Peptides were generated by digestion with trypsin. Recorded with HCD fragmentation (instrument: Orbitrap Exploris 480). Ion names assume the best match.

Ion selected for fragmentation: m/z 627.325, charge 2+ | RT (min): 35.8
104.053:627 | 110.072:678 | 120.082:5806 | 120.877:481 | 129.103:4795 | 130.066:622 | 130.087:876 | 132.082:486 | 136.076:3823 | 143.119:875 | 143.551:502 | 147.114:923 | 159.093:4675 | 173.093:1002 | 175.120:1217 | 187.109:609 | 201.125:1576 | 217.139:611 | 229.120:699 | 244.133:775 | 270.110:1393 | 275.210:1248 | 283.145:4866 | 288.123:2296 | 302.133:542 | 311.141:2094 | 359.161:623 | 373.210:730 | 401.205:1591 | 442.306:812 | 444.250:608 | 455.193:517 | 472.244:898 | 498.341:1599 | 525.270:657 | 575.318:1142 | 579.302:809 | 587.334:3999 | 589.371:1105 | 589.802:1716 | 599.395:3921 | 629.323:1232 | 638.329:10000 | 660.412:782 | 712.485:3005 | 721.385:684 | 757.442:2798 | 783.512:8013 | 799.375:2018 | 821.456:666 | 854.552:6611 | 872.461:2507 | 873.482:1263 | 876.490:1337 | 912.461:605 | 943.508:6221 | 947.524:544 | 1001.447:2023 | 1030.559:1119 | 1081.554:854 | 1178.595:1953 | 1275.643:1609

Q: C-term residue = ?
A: Arginine [R].

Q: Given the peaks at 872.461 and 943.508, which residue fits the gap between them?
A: Subtraction gives 71.047, which matches the residue mass of alanine (A) (71.037).

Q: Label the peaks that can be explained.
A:
| m/z | ion |
|---|---|
| 175.120 | y_1 +R |
| 587.334 | y_5 |
| 757.442 | y_7 +GL |
| 872.461 | y_8 +D |
| 943.508 | y_9 +A |
| 311.141 | b_2 +FY |
| 283.145 | a_2 |
| 104.053 | imm M |
| 120.082 | imm F |
| 136.076 | imm Y |

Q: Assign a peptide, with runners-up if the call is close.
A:
1. FYADGLPALMR, very high
Likely co-fragmented peptide: ATDLAAITPLLR, charge 2, m/z 627.88; its peaks: b_2 173.093, b_3 288.123, b_4 401.205, b_5 472.244, y_4 498.341, y_5 599.395, y_7 783.512, y_8 854.552